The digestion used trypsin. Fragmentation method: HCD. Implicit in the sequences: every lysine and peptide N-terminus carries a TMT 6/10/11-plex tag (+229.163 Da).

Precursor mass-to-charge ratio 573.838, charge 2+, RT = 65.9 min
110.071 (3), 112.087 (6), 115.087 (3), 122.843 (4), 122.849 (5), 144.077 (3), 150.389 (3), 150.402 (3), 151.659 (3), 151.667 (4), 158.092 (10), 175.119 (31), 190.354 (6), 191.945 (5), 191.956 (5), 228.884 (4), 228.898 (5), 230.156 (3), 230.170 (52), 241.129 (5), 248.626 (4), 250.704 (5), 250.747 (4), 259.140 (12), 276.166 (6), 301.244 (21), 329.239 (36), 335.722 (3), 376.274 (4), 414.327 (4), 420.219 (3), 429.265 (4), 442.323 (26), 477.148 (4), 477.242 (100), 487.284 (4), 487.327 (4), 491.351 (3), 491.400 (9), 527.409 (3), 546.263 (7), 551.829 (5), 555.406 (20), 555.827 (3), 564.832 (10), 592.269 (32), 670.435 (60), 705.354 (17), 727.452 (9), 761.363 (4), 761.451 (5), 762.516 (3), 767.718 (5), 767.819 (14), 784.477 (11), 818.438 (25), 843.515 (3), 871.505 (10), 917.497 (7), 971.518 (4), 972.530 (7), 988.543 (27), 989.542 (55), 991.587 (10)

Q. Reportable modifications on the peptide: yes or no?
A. Yes, the peptide is modified: deamidation on N4.

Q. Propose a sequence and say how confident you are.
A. {"VILN(deam)GGSTR": "99%"}

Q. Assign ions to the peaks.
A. 112.087 imm. R-NH3, 158.092 y1-NH3, 175.119 y1, 230.170 intact tag, 259.140 y2-NH3, 276.166 y2, 301.244 a1, 329.239 b1, 414.327 a2, 420.219 y4, 442.323 b2, 477.242 y5, 527.409 a3, 555.406 b3, 564.832 precursor-H2O²⁺, 592.269 y6, 670.435 b4, 705.354 y7, 727.452 b5, 784.477 b6, 818.438 y8, 843.515 a7, 871.505 b7

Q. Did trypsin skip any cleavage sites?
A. None were missed.

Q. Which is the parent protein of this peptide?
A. Chaperone protein DnaK (dnaK, A0A171J8M4), residues 308 to 316; number of other genes with the same peptide: 1.

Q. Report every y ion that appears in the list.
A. y1, y2, y4, y5, y6, y7 and y8.